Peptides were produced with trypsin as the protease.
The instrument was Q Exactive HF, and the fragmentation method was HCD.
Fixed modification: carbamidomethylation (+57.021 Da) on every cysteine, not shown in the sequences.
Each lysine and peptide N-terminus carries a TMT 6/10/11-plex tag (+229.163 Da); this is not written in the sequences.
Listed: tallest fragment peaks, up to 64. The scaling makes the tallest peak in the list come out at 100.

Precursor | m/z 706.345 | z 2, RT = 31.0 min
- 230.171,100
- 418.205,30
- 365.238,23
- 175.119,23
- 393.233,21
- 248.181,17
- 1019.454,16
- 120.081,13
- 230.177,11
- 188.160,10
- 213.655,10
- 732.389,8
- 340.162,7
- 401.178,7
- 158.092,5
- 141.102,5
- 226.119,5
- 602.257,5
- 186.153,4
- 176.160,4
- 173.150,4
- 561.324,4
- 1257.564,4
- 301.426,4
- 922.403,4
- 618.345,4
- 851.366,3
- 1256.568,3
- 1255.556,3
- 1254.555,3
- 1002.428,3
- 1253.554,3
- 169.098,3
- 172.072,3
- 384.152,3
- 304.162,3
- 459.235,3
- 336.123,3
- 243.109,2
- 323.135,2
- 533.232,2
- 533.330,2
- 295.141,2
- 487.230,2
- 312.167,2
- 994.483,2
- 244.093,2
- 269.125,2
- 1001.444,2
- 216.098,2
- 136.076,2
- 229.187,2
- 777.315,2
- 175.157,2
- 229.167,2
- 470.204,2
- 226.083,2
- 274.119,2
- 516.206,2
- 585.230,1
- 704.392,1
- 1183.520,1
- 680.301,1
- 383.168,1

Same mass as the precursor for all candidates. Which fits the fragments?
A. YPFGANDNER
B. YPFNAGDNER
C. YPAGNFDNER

Answer: C

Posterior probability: 99%
Fragment annotation: {"Imm-F": 120.081, "Imm-Y": 136.076, "internal PA-CO": 141.102, "y1-NH3": 158.092, "internal PA": 169.098, "internal GN": 172.072, "y1": 175.119, "internal NE-CO": 216.098, "internal NE-H2O": 226.083, "internal PAG": 226.119, "whole tag": 230.171, "internal AGN": 243.109, "internal NE": 244.093, "y2": 304.162, "internal PAGN": 340.162, "a1": 365.238, "b1": 393.233, "y3-NH3": 401.178, "y3": 418.205, "internal PAGNF": 487.230, "y4-NH3": 516.206, "y4": 533.232, "a3": 533.330, "b3": 561.324, "internal PAGNFD": 602.257, "b4": 618.345, "y5": 680.301, "a5": 704.392, "b5": 732.389, "y6-NH3": 777.315, "y7": 851.366, "y8": 922.403, "b7": 994.483, "y9-H2O": 1001.444, "y9-NH3": 1002.428, "y9": 1019.454}